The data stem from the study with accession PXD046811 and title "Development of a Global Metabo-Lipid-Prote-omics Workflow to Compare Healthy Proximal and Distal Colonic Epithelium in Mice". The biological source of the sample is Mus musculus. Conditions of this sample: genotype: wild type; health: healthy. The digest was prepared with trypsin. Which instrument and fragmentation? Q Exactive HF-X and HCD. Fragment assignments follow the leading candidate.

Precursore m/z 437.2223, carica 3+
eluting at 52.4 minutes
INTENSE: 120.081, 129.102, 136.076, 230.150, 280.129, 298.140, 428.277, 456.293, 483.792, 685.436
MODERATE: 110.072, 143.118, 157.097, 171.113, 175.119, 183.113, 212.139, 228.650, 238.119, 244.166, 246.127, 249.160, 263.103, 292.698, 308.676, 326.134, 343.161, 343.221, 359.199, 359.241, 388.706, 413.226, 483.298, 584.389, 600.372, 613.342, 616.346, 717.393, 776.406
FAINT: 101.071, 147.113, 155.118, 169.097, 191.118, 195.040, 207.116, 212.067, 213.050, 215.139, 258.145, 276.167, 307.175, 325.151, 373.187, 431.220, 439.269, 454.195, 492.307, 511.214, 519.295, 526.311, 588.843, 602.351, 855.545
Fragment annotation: y1 at 175.119, y2 at 276.167, y3 at 413.226, y3(2+) at 207.116, y4 at 526.311, y5 at 613.342, y5(2+) at 307.175, y6 at 776.406, y6(2+) at 388.706, a1 at 101.071, precursor-H2O(3+) at 431.220, imm H at 110.072, imm Y at 136.076
Candidate sequences:
- QEYIYSIHTR: 85%
- anything else: 15%
Chemical formula: C59H88N16O18 | Calculated mass: 1308.6463 Da | Precursor error: -0.9 ppm | Share of listed intensity explained: 13% | Taxon: Mus musculus | Measured neutral mass: 1308.645 Da | Peptide ends: one end was not made by the enzyme | Residues whose order the peaks leave open: Q1-I4